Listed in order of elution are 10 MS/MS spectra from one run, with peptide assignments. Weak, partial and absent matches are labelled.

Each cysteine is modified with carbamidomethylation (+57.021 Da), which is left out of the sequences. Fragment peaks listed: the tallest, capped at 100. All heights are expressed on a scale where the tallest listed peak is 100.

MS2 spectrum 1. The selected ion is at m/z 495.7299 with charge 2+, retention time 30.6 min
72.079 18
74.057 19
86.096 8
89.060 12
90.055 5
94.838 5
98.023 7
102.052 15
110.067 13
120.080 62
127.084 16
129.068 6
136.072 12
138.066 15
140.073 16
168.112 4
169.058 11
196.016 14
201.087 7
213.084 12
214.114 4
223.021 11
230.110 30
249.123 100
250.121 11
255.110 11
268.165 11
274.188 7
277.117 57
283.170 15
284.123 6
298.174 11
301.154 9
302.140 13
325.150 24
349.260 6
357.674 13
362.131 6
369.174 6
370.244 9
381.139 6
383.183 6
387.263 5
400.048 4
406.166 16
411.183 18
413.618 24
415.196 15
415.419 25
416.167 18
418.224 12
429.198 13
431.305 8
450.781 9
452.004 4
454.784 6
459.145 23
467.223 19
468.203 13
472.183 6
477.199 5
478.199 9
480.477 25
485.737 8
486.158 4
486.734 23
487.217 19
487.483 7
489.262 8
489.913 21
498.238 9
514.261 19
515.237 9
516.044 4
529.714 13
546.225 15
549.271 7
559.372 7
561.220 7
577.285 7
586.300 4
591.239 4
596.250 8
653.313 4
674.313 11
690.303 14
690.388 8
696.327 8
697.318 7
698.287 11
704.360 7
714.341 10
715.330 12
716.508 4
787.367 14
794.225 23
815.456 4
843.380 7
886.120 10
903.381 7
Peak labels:
72.079 → V immonium
120.080 → F immonium
213.084 → y2-NH3
230.110 → y2
249.123 → a2
277.117 → b2
284.123 → y3-NH3
301.154 → y3
406.166 → b3
415.196 → y4
429.198 → int EEAV
477.199 → b4
486.734 → p-H2O++
487.217 → p-NH3++
514.261 → y5
690.303 → b6
696.327 → y7-H2O
697.318 → y7-NH3
714.341 → y7
843.380 → y8
Sequence: FEEAVNAQT(-18.01), fairly confident, 90%
Intensity explained: 35%
Neutral mass: 989.445 Da
Stretches of unproven order: Q8-T9

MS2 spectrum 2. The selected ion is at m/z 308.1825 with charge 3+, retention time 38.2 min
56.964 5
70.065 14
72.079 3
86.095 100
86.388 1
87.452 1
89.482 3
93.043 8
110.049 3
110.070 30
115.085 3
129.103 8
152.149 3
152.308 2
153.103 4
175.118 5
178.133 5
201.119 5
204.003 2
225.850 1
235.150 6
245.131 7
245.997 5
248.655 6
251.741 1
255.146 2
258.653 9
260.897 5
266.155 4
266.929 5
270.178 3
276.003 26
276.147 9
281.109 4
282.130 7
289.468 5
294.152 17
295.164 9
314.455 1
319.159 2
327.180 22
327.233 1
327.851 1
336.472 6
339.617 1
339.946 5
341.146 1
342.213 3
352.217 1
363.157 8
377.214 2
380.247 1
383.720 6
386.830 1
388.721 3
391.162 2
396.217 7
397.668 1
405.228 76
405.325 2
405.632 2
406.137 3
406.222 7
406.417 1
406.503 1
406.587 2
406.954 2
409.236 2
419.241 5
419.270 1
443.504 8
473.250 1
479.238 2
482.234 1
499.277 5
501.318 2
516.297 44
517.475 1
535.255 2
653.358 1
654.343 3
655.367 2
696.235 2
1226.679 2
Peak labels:
70.065 → P immonium
72.079 → V immonium
86.095 → L/I immonium
110.070 → H immonium
153.103 → b2-H2O
175.118 → y1
245.131 → int ML
258.653 → y4++
270.178 → b3
327.180 → y5++
405.228 → y7++
419.241 → y3
499.277 → y4-NH3
516.297 → y4
653.358 → y5
Sequence: LGVHPMLR, fairly confident, 95%
Intensity explained: 55%
Neutral mass: 921.526 Da
Stretches of unproven order: G2-V3, M6-L7

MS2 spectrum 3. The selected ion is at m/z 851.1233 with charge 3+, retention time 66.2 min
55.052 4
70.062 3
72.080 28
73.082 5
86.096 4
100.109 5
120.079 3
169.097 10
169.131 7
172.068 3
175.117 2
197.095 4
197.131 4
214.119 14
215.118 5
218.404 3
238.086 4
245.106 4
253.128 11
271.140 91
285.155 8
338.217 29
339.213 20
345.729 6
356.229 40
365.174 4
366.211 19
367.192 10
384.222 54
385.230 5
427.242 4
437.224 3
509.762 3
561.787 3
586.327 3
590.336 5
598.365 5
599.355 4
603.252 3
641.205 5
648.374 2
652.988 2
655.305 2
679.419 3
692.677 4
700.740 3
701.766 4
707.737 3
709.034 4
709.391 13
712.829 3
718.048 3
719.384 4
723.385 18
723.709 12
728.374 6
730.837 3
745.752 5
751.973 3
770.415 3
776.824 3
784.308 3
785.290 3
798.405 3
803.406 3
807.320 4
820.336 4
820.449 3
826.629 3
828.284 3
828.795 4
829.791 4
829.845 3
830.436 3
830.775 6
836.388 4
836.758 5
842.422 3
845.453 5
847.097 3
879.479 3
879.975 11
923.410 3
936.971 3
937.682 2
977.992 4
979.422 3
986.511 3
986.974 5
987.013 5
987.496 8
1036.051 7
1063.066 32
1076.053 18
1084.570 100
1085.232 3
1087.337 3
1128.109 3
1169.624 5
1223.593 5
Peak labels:
70.062 → P immonium
72.080 → V immonium
73.082 → V immonium iso1
86.096 → L/I immonium
175.117 → y1
197.095 → b2-NH3
214.119 → b2
253.128 → b3-H2O
271.140 → b3
285.155 → int NGI
356.229 → a4
366.211 → b4-H2O
367.192 → b4-NH3
384.222 → b4
598.365 → y5
679.419 → b7
770.415 → y7
842.422 → y15-NH3++
845.453 → p-NH3+++
936.971 → y17++
977.992 → y18-NH3++
986.511 → y18++
987.013 → y18++ iso1
1036.051 → y19++
1076.053 → y20-NH3++
1084.570 → y20++
1169.624 → y22++
Sequence: VNGIPVVDGTK(+43.01)ESSLNKGDNPIVR, doubtful, 25%; alternatively VNGIPVVDGTKESSLNK(+43.01)GDNPIVR, doubtful, 5%
Neutral mass: 2550.348 Da

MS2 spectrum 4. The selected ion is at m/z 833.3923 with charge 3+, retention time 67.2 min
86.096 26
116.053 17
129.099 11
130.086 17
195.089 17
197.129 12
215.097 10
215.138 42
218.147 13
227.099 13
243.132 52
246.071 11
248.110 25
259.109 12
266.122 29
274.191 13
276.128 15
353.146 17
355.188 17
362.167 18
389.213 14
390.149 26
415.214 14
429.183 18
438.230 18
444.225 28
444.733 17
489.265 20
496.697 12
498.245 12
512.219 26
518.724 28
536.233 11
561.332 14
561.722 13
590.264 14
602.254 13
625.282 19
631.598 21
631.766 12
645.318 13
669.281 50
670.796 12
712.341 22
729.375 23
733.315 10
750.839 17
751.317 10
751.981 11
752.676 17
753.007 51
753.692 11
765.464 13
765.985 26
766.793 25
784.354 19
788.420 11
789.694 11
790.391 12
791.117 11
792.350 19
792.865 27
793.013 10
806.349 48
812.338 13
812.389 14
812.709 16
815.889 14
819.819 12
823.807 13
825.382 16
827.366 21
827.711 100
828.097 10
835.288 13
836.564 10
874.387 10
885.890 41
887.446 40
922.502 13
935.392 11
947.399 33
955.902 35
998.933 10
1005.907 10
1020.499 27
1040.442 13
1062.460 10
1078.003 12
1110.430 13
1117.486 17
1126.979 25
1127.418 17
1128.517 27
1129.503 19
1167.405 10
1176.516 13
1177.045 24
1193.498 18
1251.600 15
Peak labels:
86.096 → L/I immonium
130.086 → y1-NH3
215.138 → a2
243.132 → b2
415.214 → y4-NH3
444.225 → y9++
489.265 → y5
712.341 → b7-NH3
729.375 → b7
752.676 → y22+++
790.391 → y8
827.366 → p-H2O+++
827.711 → p-NH3+++
887.446 → y9
998.933 → y19++
1128.517 → y22++
Sequence: IETGTLNPGDNVSFQPSDVGGEVK, carrying a calcium ion in place of two protons (+37.947 Da) at an undetermined site, tentative, 40%
Neutral mass: 2497.155 Da

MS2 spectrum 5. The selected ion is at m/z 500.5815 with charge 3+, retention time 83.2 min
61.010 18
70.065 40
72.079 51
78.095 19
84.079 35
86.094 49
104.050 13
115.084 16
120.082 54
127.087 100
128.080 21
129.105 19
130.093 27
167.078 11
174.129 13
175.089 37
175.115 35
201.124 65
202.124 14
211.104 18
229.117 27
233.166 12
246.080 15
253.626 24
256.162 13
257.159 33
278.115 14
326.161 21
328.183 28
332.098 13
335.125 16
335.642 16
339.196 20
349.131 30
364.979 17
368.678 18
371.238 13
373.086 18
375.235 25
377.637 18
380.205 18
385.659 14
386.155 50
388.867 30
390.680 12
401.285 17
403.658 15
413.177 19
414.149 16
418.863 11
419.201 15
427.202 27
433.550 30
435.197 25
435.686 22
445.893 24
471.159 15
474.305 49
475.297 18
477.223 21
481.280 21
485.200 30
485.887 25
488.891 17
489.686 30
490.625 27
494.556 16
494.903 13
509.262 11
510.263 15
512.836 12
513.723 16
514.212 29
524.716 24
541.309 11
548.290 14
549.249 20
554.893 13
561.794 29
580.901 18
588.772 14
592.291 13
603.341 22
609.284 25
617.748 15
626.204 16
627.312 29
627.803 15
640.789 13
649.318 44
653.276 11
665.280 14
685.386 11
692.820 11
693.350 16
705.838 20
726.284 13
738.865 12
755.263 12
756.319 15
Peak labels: none
Sequence: no reliable match
Neutral mass: 1498.723 Da

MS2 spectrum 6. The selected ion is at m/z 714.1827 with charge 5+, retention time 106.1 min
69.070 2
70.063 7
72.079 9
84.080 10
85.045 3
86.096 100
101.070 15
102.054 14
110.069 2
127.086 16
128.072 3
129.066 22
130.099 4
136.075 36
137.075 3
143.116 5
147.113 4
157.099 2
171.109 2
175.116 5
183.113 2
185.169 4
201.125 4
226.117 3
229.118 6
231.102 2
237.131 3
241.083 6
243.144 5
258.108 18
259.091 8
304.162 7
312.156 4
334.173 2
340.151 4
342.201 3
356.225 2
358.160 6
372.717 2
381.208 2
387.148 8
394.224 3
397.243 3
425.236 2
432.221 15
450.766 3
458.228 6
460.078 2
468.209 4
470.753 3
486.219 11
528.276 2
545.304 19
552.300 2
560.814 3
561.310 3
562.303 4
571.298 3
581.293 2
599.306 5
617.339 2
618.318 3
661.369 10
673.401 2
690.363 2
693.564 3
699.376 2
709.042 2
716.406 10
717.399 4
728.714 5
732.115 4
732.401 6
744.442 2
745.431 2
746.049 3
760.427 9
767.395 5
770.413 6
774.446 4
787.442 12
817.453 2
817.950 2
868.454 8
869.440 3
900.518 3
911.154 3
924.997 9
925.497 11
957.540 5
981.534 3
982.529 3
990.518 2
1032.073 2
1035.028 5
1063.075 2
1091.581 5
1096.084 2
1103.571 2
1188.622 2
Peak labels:
70.063 → P immonium
72.079 → V immonium
86.096 → L/I immonium
101.070 → a2
102.054 → E immonium
110.069 → H immonium
129.066 → b2
136.075 → Y immonium
175.116 → y1
201.125 → int EV-CO
229.118 → int EV
241.083 → int EE-H2O
243.144 → int AK(+43.01)
258.108 → b3
259.091 → int EE
304.162 → y2
312.156 → int PVD
334.173 → int IYG
340.151 → int EEV-H2O
342.201 → int EVI
358.160 → int EEV
387.148 → b4
394.224 → y6++
425.236 → int IPVD
432.221 → y3
450.766 → y7++
458.228 → a5
468.209 → b5-H2O
486.219 → b5
528.276 → y4-NH3
545.304 → y4
552.300 → y9-NH3++
560.814 → y9++
581.293 → b6-H2O
599.306 → b6
661.369 → int PVDIHV
699.376 → y5-NH3
716.406 → y5
770.413 → y6-NH3
787.442 → y6
900.518 → y7
957.540 → y8
1103.571 → y9-NH3
Sequence: GAEEVIPVDIHVPGCPPRPEALIYGIAK(+43.01)LQER, tentative, 40%
Neutral mass: 3565.877 Da

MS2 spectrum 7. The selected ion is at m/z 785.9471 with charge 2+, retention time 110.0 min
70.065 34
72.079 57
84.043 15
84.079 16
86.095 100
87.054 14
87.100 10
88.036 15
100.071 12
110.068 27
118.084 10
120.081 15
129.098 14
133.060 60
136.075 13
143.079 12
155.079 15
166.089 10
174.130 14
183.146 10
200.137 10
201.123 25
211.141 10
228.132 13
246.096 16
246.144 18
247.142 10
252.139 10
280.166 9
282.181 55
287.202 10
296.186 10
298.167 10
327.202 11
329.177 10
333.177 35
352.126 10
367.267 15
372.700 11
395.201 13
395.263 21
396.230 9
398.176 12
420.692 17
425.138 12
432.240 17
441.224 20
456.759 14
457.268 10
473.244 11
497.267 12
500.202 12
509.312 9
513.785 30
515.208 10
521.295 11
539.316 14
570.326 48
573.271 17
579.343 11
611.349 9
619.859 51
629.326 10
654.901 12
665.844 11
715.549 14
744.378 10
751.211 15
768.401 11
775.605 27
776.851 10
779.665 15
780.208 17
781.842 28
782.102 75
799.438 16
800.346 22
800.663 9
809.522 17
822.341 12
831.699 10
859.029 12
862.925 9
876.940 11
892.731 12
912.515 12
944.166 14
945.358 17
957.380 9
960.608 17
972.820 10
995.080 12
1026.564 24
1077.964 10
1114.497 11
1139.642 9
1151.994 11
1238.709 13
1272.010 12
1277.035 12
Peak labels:
70.065 → P immonium
72.079 → V immonium
86.095 → L/I immonium
87.054 → N immonium
87.100 → L/I immonium iso1
133.060 → y1
136.075 → Y immonium
183.146 → a2
211.141 → b2
228.132 → y2-H2O
246.144 → y2
282.181 → b3
327.202 → int NLV
333.177 → y3
367.267 → a4
395.263 → b4
432.240 → y4
539.316 → b6
799.438 → b8
912.515 → b9
1026.564 → b10
1139.642 → b11
1238.709 → b12
Sequence: (+26.02)-IAAISGPYLNLVSLN, tentative, 60%
Neutral mass: 1569.880 Da

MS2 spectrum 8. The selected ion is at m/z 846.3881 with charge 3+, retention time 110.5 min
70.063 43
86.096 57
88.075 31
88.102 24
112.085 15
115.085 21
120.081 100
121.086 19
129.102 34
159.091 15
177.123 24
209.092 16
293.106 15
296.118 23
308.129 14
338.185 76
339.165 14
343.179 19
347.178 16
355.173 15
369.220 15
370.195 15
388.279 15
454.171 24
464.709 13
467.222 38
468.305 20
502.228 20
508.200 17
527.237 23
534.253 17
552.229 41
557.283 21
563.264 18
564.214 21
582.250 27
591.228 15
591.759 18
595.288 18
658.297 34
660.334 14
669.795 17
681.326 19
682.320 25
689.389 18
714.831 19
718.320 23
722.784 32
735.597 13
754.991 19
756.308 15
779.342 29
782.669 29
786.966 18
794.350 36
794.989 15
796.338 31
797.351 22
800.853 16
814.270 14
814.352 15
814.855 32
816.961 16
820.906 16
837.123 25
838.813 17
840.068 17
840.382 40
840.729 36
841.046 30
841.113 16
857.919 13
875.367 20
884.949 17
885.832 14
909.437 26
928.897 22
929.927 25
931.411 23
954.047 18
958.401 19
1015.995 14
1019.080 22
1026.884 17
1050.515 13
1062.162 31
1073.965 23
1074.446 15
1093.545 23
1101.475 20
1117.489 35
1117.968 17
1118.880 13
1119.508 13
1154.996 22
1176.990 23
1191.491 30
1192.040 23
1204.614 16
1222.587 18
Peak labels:
70.063 → P immonium
86.096 → L/I immonium
112.085 → R-NH3 immonium
120.081 → F immonium
129.102 → a2
338.185 → y2
467.222 → y3
502.228 → b5-H2O
582.250 → y4
681.326 → y5
794.350 → y20+++
796.338 → y6
840.382 → p-H2O+++
909.437 → y7
931.411 → y15++
1073.965 → y18++
1093.545 → y9
1117.489 → y19++
1222.587 → y10
Sequence: GVFSEGVLFEPDELAIDVDEYR + a calcium ion in place of two protons (+37.947 Da) (site open), fairly confident, 90%
Neutral mass: 2536.142 Da

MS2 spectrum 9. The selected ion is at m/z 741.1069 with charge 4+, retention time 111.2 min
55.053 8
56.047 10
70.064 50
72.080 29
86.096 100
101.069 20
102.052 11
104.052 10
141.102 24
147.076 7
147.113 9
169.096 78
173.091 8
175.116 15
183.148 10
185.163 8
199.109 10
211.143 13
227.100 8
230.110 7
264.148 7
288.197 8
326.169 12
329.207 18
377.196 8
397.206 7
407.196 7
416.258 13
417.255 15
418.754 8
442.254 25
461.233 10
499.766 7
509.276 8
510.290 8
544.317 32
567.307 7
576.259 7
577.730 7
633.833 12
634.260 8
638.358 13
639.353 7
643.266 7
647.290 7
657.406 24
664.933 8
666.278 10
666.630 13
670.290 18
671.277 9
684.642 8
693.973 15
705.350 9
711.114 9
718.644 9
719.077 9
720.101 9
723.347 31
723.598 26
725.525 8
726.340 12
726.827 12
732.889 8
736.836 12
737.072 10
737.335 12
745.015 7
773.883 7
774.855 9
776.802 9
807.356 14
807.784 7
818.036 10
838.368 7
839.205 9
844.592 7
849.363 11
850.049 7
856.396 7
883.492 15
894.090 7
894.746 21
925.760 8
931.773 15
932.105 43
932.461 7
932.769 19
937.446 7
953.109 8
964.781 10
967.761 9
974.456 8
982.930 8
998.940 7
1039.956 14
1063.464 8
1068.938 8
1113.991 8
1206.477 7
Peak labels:
70.064 → P immonium
72.080 → V immonium
86.096 → L/I immonium
101.069 → Q immonium
104.052 → M immonium
141.102 → a2
169.096 → b2
175.116 → y1
264.148 → y5-NH3++
326.169 → int PID
329.207 → y6++
397.206 → b4
416.258 → y4
442.254 → y8++
499.766 → y9++
510.290 → b5
544.317 → y5
633.833 → y12++
638.358 → b6
657.406 → y6
723.347 → y26++++
723.598 → y26++++ iso1
736.836 → p-NH3++++
883.492 → y8
998.940 → y18++
1063.464 → y19++
Sequence: APIDIQVVEGMDEIFPGNDPELQGALR with a calcium ion in place of two protons (+37.947 Da); the site is not settled, fairly confident, 90%
Neutral mass: 2960.398 Da

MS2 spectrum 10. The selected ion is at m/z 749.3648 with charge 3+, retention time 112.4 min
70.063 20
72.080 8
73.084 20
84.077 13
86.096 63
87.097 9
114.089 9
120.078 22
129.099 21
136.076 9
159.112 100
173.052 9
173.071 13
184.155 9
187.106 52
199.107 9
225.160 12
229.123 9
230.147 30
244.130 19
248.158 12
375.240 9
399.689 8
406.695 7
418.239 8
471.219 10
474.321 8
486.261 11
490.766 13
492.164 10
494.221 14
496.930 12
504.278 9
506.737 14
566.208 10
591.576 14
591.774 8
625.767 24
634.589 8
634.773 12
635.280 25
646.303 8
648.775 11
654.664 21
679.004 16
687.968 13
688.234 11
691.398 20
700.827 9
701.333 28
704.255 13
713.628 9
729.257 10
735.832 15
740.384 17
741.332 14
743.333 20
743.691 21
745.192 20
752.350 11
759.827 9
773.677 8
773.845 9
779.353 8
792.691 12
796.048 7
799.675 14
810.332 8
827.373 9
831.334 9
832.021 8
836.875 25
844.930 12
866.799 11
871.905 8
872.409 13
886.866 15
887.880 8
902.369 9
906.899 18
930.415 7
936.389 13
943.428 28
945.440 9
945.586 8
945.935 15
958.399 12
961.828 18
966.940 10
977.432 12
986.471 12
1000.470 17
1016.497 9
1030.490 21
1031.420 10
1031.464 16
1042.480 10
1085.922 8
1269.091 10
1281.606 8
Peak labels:
70.063 → P immonium
72.080 → V immonium
86.096 → L/I immonium
120.078 → F immonium
159.112 → a2
187.106 → b2
230.147 → y2-H2O
244.130 → b3
248.158 → y2
474.321 → y4
486.261 → b5-H2O
504.278 → b5
743.691 → p-NH3+++
779.353 → y13++
827.373 → y14-H2O++
871.905 → y15++
872.409 → y15++ iso1
945.440 → y16++
945.935 → y16++ iso1
1030.490 → y18++
Sequence: SVGLFANIESPDFMPELITK with a calcium ion in place of two protons (+37.947 Da) (unlocalised), doubtful, 30%
Neutral mass: 2245.073 Da

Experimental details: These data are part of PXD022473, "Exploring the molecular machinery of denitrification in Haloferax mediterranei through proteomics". Sample species: Haloferax mediterranei ATCC 33500. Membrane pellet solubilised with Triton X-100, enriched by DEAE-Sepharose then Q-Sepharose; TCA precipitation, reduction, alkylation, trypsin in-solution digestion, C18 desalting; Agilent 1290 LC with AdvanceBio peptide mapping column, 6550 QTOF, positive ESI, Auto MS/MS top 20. Conditions of this sample: strain: R-4 (ATCC 33500); material: membrane fraction (detergent micelles); genotype: wild type; treatment: anaerobic with 50 mM nitrate (denitrifying); time: 6 days anaerobic incubation; medium: 20% salt water with 0.5% yeast extract; extract: Triton X-100 solubilised membrane proteins; method: reversed-phase peptide LC, positive ESI QTOF, Auto MS/MS. The sample was digested using trypsin. Fragmentation: CID.